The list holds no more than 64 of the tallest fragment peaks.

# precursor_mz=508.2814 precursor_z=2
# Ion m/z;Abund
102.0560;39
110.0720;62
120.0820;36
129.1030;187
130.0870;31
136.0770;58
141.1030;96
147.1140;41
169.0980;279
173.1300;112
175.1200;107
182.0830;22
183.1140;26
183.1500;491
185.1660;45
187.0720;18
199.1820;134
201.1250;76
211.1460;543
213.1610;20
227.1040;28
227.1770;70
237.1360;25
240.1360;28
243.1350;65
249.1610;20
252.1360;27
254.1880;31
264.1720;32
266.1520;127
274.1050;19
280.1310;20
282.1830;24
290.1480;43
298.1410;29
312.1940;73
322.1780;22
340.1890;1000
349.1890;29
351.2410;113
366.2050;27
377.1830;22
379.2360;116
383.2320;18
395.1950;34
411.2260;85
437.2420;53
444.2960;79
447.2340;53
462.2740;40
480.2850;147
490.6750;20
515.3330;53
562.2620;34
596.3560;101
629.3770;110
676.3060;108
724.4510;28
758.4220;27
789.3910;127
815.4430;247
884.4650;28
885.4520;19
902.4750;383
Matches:
1. ISGENAGLVR	secure
Modified residues: none | Chemical formula: C42H74N14O15 | Monoisotopic mass: 1014.5458 Da | Error: +2.4 ppm | Backbone bonds with an ion: 7 of 9 | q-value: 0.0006 | Source protein: Inter-alpha-trypsin inhibitor heavy chain H1 (ITIH1, P19827) | Protein positions: 128-137 | Precursor neutral mass: 1014.548 Da | Residues the ladder does not order: G7-V9
Fragment assignments:
  175.1200 y1
  444.2960 y4
  515.3330 y5
  629.3770 y6
  758.4220 y7
  815.4430 y8
  902.4750 y9
  201.1250 b2
  884.4650 y9-H2O
  885.4520 y9-NH3
  183.1140 b2-H2O
  240.1360 b3-H2O
  173.1300 a2
  274.1050 int SGE
  102.0560 imm. E

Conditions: The study covers Homo sapiens and Mycobacterium tuberculosis H37Rv. The digest was prepared with trypsin. MS/MS acquired on Q Exactive HF-X.